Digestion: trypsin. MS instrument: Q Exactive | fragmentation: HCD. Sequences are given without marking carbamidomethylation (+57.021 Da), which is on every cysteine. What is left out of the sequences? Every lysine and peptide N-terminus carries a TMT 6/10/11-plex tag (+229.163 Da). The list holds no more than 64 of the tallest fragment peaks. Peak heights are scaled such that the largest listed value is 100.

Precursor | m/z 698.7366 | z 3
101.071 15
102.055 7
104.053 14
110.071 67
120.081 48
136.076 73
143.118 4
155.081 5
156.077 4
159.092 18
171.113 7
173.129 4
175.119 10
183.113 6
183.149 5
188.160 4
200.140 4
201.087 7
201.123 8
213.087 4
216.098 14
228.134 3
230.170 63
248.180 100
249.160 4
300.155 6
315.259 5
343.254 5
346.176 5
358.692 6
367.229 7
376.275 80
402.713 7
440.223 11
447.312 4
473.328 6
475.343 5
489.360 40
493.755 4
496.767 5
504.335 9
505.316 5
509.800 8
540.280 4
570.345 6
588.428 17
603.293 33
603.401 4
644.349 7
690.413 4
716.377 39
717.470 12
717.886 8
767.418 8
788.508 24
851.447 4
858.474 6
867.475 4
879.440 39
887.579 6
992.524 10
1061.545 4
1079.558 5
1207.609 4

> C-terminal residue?
Residue: lysine (K).

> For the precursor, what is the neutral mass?
With 1.00728 as the proton mass, (m/z − 1.00728) × 3 = 2093.188 Da.

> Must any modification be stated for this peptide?
Modifications to report: none.

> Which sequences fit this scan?
1. GSNDLYLSQVAEVIK (confidence 99%)

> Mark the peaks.
101.071 is immonium Q, 102.055 is immonium E, 136.076 is immonium Y, 143.118 is internal VA-CO, 171.113 is internal VA, 173.129 is internal LS-CO, 183.113 is internal LS-H2O, 200.140 is internal QV-CO, 201.087 is internal AE, 201.123 is internal LS, 216.098 is internal SQ, 228.134 is internal QV, 230.170 is cleaved tag, 300.155 is internal VAE, 376.275 is y(1), 489.360 is y(2), 588.428 is y(3), 603.293 is b(4), 716.377 is b(5), 717.470 is y(4), 788.508 is y(5), 851.447 is a(6), 879.440 is b(6), 887.579 is y(6), 992.524 is b(7), 1061.545 is b(8)-H2O, 1079.558 is b(8), 1207.609 is b(9)